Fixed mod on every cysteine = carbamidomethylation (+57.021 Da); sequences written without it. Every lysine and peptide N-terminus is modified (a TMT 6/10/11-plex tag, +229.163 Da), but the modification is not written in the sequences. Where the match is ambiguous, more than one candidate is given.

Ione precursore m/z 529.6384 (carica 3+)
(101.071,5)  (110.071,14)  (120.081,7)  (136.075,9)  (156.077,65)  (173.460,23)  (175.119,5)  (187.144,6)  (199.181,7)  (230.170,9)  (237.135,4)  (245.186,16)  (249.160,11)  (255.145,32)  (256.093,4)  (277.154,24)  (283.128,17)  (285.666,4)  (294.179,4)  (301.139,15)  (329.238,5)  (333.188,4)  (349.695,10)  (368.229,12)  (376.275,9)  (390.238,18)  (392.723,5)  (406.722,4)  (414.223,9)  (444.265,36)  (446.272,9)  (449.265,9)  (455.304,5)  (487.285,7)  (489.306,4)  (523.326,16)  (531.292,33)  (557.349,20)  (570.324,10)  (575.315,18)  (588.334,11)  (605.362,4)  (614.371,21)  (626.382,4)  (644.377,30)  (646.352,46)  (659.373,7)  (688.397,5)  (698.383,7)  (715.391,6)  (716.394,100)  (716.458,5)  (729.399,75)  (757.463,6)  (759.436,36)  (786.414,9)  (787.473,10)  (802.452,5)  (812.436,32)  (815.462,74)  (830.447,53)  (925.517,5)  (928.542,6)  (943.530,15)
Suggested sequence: VDIGDTIIYLVH
Match confidence: 0.99
PTMs: only the fixed ones
Molecular formula: C71[13C]4H120N15[15N]O21
Calculated monoisotopic mass: 1585.8918 Da
Explained intensity: 49%
From protein: Leucine--tRNA ligase, cytoplasmic (LARS1, Q9P2J5)
Residues: 1165-1176
Organism: Homo sapiens
Fragment assignments: immonium H at 110.071, immonium Y at 136.075, y1 at 156.077, cleaved tag at 230.170, y2-H2O at 237.135, internal IY-CO at 249.160, y2 at 255.145, internal IY at 277.154, b1 at 329.238, y3 at 368.229, internal IIY at 390.238, b2 at 444.265, internal IYLV at 489.306, y4 at 531.292, b3 at 557.349, b4 at 614.371, y5 at 644.377, b5 at 729.399, y6 at 757.463, a6 at 802.452, b6-H2O at 812.436, b6 at 830.447, b7-H2O at 925.517, b7 at 943.530

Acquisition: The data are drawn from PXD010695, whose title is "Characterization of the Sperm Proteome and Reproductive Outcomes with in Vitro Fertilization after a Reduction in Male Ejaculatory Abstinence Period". The material is from Homo sapiens. The sample: material: sperm from semen; clinical group: normal. Cleaved with trypsin. These are HCD spectra acquired on Orbitrap Fusion.